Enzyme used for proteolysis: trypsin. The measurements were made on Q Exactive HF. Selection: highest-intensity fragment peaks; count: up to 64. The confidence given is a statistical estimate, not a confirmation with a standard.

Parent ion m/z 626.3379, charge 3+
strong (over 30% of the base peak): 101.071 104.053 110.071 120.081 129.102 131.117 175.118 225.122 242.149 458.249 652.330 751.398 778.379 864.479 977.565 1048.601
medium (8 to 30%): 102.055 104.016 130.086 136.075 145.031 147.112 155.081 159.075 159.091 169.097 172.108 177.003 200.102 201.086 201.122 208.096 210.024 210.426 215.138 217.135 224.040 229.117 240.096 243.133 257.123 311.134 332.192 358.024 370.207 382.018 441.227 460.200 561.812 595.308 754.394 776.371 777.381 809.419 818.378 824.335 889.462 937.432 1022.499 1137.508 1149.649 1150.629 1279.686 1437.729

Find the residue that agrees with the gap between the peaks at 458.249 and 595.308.
The distance between the peaks is 137.059, which fits the residue mass of histidine (H), 137.059.

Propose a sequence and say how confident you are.
LQQASAETAILVGHPWR
Confidence in the match: 0.99
Competing matches: nothing close

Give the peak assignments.
imm. Q at 101.071, imm. E at 102.055, imm. H at 110.071, internal AS at 159.075, imm. W at 159.091, internal QA-CO at 172.108, y1 at 175.118, internal QA at 200.102, internal AE at 201.086, b2-NH3 at 225.122, b2 at 242.149, internal QQ at 257.123, b3 at 370.207, y3-NH3 at 441.227, y3 at 458.249, y4 at 595.308, y5 at 652.330, y6 at 751.398, y15-H2O^2 at 809.419, y7 at 864.479, y8 at 977.565, y9 at 1048.601, y10 at 1149.649

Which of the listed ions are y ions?
y1, y3, y4, y5, y6, y7, y8, y9 and y10.

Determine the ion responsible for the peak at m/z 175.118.
m/z 175.118 is identified as y1, representing the last residue (R), charge 1+.